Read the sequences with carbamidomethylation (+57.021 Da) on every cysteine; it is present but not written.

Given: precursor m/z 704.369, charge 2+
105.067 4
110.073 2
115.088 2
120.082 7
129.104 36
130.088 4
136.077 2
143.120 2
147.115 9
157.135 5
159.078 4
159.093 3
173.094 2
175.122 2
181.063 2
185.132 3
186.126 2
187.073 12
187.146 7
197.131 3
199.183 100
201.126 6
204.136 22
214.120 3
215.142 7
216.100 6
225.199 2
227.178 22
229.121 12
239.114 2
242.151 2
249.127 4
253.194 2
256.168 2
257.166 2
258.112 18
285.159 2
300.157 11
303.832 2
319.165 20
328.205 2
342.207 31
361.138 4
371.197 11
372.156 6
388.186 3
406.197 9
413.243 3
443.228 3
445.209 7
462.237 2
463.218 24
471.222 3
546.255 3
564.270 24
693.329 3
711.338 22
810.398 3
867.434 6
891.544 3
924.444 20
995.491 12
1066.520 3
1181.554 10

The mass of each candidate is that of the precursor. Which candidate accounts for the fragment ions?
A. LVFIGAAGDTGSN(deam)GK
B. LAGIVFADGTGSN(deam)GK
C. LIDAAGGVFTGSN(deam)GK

Choose C, LIDAAGGVFTGSN(deam)GK.

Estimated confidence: very strong, 99%
What each peak is:
120.082	F immonium
129.104	y1-H2O
130.088	y1-NH3
147.115	y1
159.078	internal TG
186.126	y2-H2O
187.073	internal DA
199.183	a2
201.126	internal ID-CO
204.136	y2
214.120	internal GGV
227.178	b2
229.121	internal ID
249.127	internal FT
258.112	internal DAA
285.159	internal AGGV
300.157	internal IDA
319.165	y3
342.207	b3
361.138	internal TGSN(deam)
371.197	internal IDAA
388.186	y4-H2O
406.197	y4
413.243	b4
445.209	y5-H2O
463.218	y5
546.255	y6-H2O
564.270	y6
693.329	y7-H2O
711.338	y7
810.398	y8
867.434	y9
924.444	y10
995.491	y11
1066.520	y12
1181.554	y13